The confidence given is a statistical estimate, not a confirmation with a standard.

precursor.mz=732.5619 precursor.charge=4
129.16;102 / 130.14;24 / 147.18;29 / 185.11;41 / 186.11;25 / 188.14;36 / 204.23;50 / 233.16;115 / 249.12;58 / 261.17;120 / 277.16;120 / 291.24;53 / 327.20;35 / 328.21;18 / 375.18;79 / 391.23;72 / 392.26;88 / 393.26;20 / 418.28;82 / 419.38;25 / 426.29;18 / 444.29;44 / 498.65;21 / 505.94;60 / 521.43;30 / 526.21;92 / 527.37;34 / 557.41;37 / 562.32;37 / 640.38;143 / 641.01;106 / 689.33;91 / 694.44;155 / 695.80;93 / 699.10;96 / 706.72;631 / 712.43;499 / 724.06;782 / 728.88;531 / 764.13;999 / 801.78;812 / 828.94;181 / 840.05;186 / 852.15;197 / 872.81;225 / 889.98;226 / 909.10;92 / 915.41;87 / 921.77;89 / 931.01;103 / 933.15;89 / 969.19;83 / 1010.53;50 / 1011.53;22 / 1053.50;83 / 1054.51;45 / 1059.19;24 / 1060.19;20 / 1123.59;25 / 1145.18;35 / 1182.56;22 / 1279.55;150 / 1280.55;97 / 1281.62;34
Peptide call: MENC[Trioxidation]LGDSRHEAEKPETSENTETSGK - fairly high, 90%
Formula: C113H183N35O52S2; Calculated mass: 2926.2193 Da; Share of listed intensity explained: 49%; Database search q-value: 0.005; From protein: LIM domain and actin-binding protein 1 (Lima1, Q9ERG0); Species: Mus musculus; Precursor neutral mass: 2926.218 Da; Order not fixed by the main ion series: G6-D7, S8-K14, T17-T21
Peak assignments:
| m/z | ion |
|---|---|
| 764.13 | y21+++ |
| 801.78 | y22+++ |
| 706.72 | y19+++ |
| 889.98 | y24+++ |
| 852.15 | y23+++ |
| 1279.55 | y12+ |
| 640.38 | y12++ |
| 261.17 | b2+ |
| 233.16 | a2+ |
| 129.16 | y1-H2O+ |
| 1280.55 | y12+ iso1 |
| 526.21 | b4+ |
| 909.10 | b24+++ |
| 933.15 | y25+++ |
| 392.26 | y4+ |
| 1053.50 | y10+ |
| 291.24 | y3+ |
| 204.23 | y2+ |
| 521.43 | y5+ |
| 147.18 | y1+ |
| 1059.19 | y19++ |
| 1182.56 | y11+ |
| 393.26 | y4+ iso1 |

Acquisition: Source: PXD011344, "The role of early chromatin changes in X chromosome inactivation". The sample was prepared from Mus musculus. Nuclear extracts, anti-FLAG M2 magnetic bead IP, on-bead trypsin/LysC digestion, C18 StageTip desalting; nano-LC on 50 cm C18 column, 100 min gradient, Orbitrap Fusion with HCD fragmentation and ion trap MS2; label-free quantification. Sample details: strain: TX1072 female embryonic stem cell line or derived clone; material: embryonic stem cell nuclear extract; extract: anti-FLAG immunoprecipitation, on-bead digest. Enzymatic digestion was performed using trypsin. Acquisition: HCD on Orbitrap Fusion. Expect fragment mass errors of up to 0.5 m/z.